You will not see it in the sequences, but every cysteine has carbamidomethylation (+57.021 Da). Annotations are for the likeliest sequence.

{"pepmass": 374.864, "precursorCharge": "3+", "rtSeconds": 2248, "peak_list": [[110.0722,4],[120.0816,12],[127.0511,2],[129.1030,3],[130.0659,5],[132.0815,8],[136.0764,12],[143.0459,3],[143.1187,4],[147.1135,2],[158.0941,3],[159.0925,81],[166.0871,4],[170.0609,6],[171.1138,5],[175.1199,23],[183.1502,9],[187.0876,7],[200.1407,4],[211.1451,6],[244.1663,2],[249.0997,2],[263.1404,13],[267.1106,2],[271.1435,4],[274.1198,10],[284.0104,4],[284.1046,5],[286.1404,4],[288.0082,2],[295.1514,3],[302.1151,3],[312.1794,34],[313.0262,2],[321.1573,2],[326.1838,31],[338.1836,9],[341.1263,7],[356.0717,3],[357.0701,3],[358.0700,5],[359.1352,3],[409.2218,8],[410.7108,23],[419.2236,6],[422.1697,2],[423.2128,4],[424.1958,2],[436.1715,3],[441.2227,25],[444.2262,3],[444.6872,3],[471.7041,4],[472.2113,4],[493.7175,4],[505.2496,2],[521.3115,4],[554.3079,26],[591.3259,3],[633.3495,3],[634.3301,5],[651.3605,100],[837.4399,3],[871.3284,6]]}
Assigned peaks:
ion	m/z
y1	175.1199
y2	312.1794
y3	441.2227
y4	554.3079
y5	651.3605
y5^2	326.1838
y6	837.4399
y6^2	419.2236
y8^2	505.2496
b2	171.1138
b3	286.1404
y1-NH3	158.0941
y2-NH3	295.1514
y3-H2O	423.2128
y3-NH3	424.1958
y5-H2O	633.3495
y5-NH3	634.3301
y6-NH3^2	410.7108
a2	143.1187
int. PL-CO	183.1502
int. PL	211.1451
int. EH-H2O	249.0997
int. EH	267.1106
int. DW-CO	274.1198
int. DW	302.1151
int. GDW	359.1352
immonium H	110.0722
immonium W	159.0925
Interpretation: LGDWPLEHR - 99%
Modified residues: none
Share of listed intensity explained: 71%
Order taken from the database: none

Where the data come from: Material from Homo sapiens was analysed. Fragment ions were generated by HCD.